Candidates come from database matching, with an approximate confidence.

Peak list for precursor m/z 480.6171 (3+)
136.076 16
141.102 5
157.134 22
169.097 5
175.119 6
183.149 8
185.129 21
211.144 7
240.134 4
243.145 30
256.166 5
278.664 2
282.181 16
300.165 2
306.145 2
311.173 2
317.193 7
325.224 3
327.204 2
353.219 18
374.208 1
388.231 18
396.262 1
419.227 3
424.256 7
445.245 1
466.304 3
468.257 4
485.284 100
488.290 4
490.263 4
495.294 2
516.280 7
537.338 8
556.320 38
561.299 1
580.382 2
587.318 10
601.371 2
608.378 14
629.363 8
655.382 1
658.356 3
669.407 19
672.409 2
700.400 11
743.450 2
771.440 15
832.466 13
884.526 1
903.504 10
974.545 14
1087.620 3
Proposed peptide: ALAPLAAYLAPAAAR
Posterior probability: 99%
Modifications: none; Precursor error: -0.1 ppm; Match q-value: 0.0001; Residues the ladder does not order: A1-L2
Matched peaks: 175.119 (y1); 317.193 (y3); 388.231 (y4); 485.284 (y5); 243.145 (y5^2); 556.320 (y6); 278.664 (y6^2); 669.407 (y7); 832.466 (y8); 903.504 (y9); 974.545 (y10); 1087.620 (y11); 185.129 (b2); 256.166 (b3); 353.219 (b4); 466.304 (b5); 537.338 (b6); 608.378 (b7); 771.440 (b8); 884.526 (b9); 300.165 (y3-17); 468.257 (y5-17); 157.134 (a2); 325.224 (a4); 580.382 (a7); 743.450 (a8); 141.102 (internal-AP-28); 169.097 (internal-AP); 183.149 (internal-PL-28); 211.144 (internal-PL); 240.134 (internal-APA); 282.181 (internal-LAP); 306.145 (internal-AAY); 311.173 (internal-APAA); 419.227 (internal-LAAY); 445.245 (internal-YLAP); 516.280 (internal-PLAAY); 629.363 (internal-PLAAYL); 136.076 (immonium Y)

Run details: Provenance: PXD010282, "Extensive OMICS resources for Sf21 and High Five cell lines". The study covers Spodoptera frugiperda and Trichoplusia ni. The sample: strain: High Five; material: cells; extract: tryptic peptides, high pH reversed-phase prefractionated; method: MaxQuant Andromeda peak list, HCD FTMS. The protease here was trypsin. Multiply charged fragments may be listed at their singly charged m/z, since the data were charge-deconvoluted.